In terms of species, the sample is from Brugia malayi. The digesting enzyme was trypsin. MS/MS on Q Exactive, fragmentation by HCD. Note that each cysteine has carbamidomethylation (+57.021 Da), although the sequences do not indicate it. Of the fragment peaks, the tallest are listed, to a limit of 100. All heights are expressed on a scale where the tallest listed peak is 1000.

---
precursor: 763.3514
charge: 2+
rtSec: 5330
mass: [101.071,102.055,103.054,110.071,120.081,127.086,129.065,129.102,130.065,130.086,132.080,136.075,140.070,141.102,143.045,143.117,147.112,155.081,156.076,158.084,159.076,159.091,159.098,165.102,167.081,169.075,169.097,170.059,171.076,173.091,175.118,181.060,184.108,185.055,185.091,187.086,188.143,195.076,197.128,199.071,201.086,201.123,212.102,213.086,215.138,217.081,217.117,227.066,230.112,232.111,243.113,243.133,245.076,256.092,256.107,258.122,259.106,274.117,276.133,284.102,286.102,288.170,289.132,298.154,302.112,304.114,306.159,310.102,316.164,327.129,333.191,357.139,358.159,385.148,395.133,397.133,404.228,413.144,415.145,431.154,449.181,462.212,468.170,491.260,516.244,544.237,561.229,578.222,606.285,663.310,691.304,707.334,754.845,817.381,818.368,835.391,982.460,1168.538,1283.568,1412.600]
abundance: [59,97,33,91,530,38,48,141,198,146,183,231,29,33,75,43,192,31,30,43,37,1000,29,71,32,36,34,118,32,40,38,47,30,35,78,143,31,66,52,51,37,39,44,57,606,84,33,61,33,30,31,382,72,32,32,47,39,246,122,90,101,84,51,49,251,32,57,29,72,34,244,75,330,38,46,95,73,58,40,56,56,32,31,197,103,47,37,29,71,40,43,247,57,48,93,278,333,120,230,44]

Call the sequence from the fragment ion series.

The neutral mass is 1524.688 Da for the 2+ precursor at m/z 763.3514.

The y series goes from the C-terminus, and its starting value is water plus a proton (19.018):
y1 147.112: +128.094 = K
y2 333.191: +186.079 = W
y3 404.228: +71.037 = A
y4 491.260: +87.032 = S
y5 606.285: +115.025 = D
y6 707.334: +101.049 = T
y7 835.391: +128.057 = Q
y8 982.460: +147.069 = F
y9 1168.538: +186.078 = W
y10 1283.568: +115.030 = D
y11 1412.600: +129.032 = E
Mass difference, last y ion to MH+: 113.10 = L/I

b ions, from the N-terminus, starting at a proton (1.007):
b2 243.133: +242.126 = a gap, perhaps E + L/I, or K + N
b3 358.159: +115.026 = D
b4 544.237: +186.078 = W
b5 691.304: +147.067 = F

Calculated mass 1524.689 Da; matched peptide IEDWFQTDSAWK. The mass differences alone cannot distinguish L from I.

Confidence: 99%
Ion assignments:
101.07 imm. Q
102.06 imm. E
120.08 imm. F
129.10 y1-H2O
130.09 y1-NH3
147.11 y1
159.08 internal SA
159.09 imm. W
199.07 internal TD-H2O
212.10 internal QT-H2O
215.14 a2
217.08 internal TD
227.07 internal ED-H2O
230.11 internal QT
243.13 b2
245.08 internal ED
258.12 internal AW
274.12 internal DW-CO
276.13 internal FQ
286.10 internal TDS-H2O
302.11 internal DW
304.11 internal TDS
316.16 y2-NH3
333.19 y2
358.16 b3
404.23 y3
413.14 internal EDW-H2O
431.15 internal EDW
449.18 internal DWF
462.21 internal WFQ
491.26 y4
516.24 a4
544.24 b4
578.22 internal EDWF
606.29 y5
663.31 a5
691.30 b5
707.33 y6
817.38 y7-H2O
818.37 y7-NH3
835.39 y7
982.46 y8
1168.54 y9
1283.57 y10
1412.60 y11